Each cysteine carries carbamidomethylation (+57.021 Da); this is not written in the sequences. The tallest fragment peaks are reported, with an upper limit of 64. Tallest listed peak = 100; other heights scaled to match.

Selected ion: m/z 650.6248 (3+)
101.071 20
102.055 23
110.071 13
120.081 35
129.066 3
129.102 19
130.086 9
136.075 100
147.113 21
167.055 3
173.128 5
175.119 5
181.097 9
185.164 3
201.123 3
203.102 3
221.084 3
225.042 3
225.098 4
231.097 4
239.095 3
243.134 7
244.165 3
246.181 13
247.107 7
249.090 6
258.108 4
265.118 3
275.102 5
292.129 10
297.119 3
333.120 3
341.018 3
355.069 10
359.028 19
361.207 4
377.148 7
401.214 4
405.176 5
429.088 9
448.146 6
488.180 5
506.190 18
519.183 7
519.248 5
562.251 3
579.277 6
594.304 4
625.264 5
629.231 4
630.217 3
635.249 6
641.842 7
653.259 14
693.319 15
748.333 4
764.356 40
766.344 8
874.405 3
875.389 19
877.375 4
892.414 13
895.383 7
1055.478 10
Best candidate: M[+15.9949]TQEFLEYQANW[+31.9898]DVK (90%)
Formula: C86H124N20O30S
Calculated monoisotopic mass: 1948.8513 Da
Protein match: Epididymis-specific alpha-mannosidase (Man2b2, O54782)
Residues: 625-639
Protein's organism: Mus musculus
Precursor neutral mass: 1948.853 Da
Residues whose order the peaks leave open: M1-T2
Peak labels:
ion	m/z
imm. Q	101.071
imm. E	102.055
imm. F	120.081
y1-H2O	129.102
y1-NH3	130.086
imm. Y	136.075
y1	147.113
LE internal	243.134
y2	246.181
b2	249.090
QE internal	258.108
YQ internal	292.129
NW[+31.9898] internal	333.120
y3	361.207
b3	377.148
QEF internal	405.176
NW[+31.9898]D internal	448.146
b4-H2O	488.180
b4	506.190
ANW[+31.9898]D internal	519.183
y4-NH3	562.251
y4	579.277
a5	625.264
b5-H2O	635.249
b5	653.259
y5	693.319
b6-H2O	748.333
y6	764.356
b6	766.344
y7-H2O	874.405
y7-NH3	875.389
b7-H2O	877.375
y7	892.414
b7	895.383
y8	1055.478

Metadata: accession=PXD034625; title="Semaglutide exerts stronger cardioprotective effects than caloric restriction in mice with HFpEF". Sample source (organism): Mus musculus. Sample conditions: material: blood plasma. Protein cleavage by trypsin. Fragmented using HCD.